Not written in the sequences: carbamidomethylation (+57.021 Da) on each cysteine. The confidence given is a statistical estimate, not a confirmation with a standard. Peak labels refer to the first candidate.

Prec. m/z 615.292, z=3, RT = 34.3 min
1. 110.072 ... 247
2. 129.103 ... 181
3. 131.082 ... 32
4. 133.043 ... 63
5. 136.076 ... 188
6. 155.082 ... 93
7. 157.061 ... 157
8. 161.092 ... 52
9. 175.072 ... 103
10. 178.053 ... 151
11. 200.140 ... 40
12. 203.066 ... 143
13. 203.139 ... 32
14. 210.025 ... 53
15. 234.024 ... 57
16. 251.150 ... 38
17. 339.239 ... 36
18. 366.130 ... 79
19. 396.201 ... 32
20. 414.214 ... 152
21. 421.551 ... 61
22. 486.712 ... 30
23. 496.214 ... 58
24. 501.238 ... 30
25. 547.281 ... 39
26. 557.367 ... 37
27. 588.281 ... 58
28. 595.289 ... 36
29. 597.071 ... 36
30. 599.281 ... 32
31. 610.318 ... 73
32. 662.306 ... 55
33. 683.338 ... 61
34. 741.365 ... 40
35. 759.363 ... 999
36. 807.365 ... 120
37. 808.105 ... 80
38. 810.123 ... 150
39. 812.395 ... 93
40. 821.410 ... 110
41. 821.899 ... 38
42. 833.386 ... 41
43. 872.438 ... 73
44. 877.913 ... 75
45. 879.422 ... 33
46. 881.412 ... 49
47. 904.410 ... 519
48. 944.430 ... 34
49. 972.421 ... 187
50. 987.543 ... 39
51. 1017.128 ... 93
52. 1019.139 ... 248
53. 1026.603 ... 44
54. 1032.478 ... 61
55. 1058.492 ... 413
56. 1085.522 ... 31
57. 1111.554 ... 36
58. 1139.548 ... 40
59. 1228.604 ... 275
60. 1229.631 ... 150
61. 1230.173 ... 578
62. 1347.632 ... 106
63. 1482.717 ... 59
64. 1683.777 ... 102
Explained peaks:
* 110.072 = immonium H
* 133.043 = immonium C(cam)
* 136.076 = immonium Y
* 161.092 = y2
* 175.072 = a2
* 203.066 = b2
* 251.150 = int(IH)
* 366.130 = b3
* 414.214 = int(YIH)
* 486.712 = b8(2+)
* 547.281 = y5
* 599.281 = int(PDRET)
* 662.306 = y6
* 683.338 = y12(2+)
* 741.365 = y7-H2O
* 759.363 = y7
* 812.395 = b7
* 821.410 = y14(2+)
* 833.386 = b14-H2O(2+)
* 872.438 = y8
* 877.913 = b15(2+)
* 944.430 = a8
* 972.421 = b8
* 1032.478 = y9
* 1085.522 = b9
* 1228.604 = y11
* 1347.632 = y12-H2O
* 1683.777 = b14
Proposed peptide: SDYIHPVCLPDRETAA (99%)
Mods: only the fixed ones | Chemical formula: C79H122N22O27S | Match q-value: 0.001 | Species: Homo sapiens

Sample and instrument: Organism of origin: Homo sapiens. Digestion protocol: none (no protease). The peptides were measured on Q Exactive.